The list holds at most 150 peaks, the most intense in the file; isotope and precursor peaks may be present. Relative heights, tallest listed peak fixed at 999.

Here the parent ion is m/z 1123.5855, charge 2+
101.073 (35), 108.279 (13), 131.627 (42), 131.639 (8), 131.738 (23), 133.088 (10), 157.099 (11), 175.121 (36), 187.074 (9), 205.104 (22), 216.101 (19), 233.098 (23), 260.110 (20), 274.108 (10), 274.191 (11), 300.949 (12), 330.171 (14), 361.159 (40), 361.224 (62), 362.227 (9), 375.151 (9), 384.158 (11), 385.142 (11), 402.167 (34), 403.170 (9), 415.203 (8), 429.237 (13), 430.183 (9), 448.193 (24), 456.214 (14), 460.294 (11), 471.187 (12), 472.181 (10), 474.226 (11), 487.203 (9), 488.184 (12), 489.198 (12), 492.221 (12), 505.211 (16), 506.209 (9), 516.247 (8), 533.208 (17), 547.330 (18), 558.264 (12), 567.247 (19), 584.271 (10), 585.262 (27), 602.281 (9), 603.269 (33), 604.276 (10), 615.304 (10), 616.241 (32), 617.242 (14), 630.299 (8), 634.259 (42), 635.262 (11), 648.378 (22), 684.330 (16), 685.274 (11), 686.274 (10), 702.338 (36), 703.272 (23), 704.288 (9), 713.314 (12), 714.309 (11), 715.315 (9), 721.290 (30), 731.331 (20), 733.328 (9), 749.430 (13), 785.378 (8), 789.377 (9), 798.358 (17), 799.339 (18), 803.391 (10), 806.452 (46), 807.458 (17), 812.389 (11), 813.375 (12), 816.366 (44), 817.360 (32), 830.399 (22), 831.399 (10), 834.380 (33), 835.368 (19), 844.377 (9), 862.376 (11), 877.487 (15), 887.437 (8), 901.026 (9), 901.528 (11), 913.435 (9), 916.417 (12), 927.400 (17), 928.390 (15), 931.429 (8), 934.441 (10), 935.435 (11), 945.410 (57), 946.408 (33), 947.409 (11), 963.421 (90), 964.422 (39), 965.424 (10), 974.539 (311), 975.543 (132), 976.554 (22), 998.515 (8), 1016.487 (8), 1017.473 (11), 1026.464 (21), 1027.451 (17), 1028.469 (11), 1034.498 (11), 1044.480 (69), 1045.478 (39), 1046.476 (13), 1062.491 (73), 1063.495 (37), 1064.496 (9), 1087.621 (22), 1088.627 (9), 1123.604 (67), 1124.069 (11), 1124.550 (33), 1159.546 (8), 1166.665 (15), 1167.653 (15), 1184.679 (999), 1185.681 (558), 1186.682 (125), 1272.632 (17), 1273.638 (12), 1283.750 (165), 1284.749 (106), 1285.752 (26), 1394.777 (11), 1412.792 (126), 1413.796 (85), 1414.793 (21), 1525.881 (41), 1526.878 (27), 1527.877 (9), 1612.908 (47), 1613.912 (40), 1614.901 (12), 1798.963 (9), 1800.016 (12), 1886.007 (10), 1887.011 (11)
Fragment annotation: y1 (175.121), y2 (274.191), y3 (361.224), y4 (460.294), y5 (547.330), y6 (648.378), y7 (749.430), y8 (806.452), y9 (877.487), y10 (974.539), y11 (1087.621), y12 (1184.679), y13 (1283.750), y14 (1412.792), y15 (1525.881), y16 (1612.908), y18 (1798.963), y19 (1886.007), b2 (233.098), b3 (361.159), b4 (448.193), b5 (505.211), b6 (634.259), b7 (721.290), b8 (834.380), b9 (963.421), b10 (1062.491), b11 (1159.546), b12 (1272.632), y12-H2O (1166.665), y12-NH3 (1167.653), y14-H2O (1394.777), b4-H2O (430.183), b5-H2O (487.203), b5-NH3 (488.184), b6-H2O (616.241), b8-H2O (816.366), b9-H2O (945.410), b10-H2O (1044.480), a2 (205.104), a10 (1034.498), int GE (187.074), int QS (216.101), int MQ (260.110), int SGE (274.108), int ESL (330.171), int QSGE (402.167), int SLEV (429.237), imm(Q) (101.073), y3 isotope (362.227), int QSGE isotope (403.170), b6-H2O isotope (617.242), b6 isotope (635.262), y8 isotope (807.458), b9-H2O isotope (946.408), b9-H2O 2nd isotope (947.409), b9 isotope (964.422), b9 2nd isotope (965.424), y10 isotope (975.543), y10 2nd isotope (976.554), b10-H2O isotope (1045.478), b10-H2O 2nd isotope (1046.476), b10 isotope (1063.495), b10 2nd isotope (1064.496), y11 isotope (1088.627), y12 isotope (1185.681), y12 2nd isotope (1186.682), b12 isotope (1273.638), y13 isotope (1284.749), y13 2nd isotope (1285.752), y14 isotope (1413.796), y14 2nd isotope (1414.793), y15 isotope (1526.878), y15 2nd isotope (1527.877), y16 isotope (1613.912), y19 isotope (1887.011)
Matches:
1. TMQSGESLEVPLPAGTTSVSVR, confident
PTMs: none
Calculated mass: 2245.1260 Da
Precursor mass error: +13.5 ppm
Bonds covered: 20 of 21
Protein's organism: Carnobacterium maltaromaticum

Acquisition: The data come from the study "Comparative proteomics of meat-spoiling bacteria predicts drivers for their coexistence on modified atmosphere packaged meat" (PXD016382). Digestion: trypsin. Acquired on Q Exactive HF-X with HCD.